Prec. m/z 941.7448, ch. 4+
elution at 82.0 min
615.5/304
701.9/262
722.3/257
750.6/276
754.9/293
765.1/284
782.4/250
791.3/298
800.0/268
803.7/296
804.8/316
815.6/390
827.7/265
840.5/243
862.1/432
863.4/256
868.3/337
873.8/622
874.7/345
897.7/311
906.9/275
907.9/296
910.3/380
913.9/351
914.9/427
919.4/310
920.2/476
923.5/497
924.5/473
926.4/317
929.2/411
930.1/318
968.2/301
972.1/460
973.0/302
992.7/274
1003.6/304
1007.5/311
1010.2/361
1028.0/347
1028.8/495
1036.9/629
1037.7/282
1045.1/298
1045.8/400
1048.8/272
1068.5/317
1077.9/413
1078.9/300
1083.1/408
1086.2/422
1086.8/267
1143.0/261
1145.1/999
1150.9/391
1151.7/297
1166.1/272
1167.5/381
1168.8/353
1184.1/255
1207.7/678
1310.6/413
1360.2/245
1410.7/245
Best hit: LN[+0.9840]GGAMRVPTPNVSLVDLVAELNQEVTAEEVNAALK via the M+1 peak
Match probability: 0.70
Could also be: LN[+0.9840]GGAMRVPTPNVSLVDLVAELNQ[+0.9840]EVTAEEVNAALK (0.05)
Deamidation and a 13C precursor both add about 1 Da.
Neutral mass: 3762.950 Da (M+1 peak)
Fragment ions under the best match: y6+ at 615.5; y8+ +EE at 873.8; y10+ +TA at 1045.8; y11+ +V at 1145.1; b9+ at 897.7; b16++ at 804.8; b19++ +DLV at 968.2; b20++ +A at 1003.6; b21++ +E at 1068.5; b25++ at 1310.6; b27++ +VT at 1410.7; y8+ M+1 at 874.7

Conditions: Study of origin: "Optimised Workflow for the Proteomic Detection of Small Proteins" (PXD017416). Taxonomy: Bacillus subtilis subsp. subtilis str. 168. Enzyme used for proteolysis: trypsin. Precursor fragmentation: CID. The fragment scans are low resolution (about ±0.5 m/z).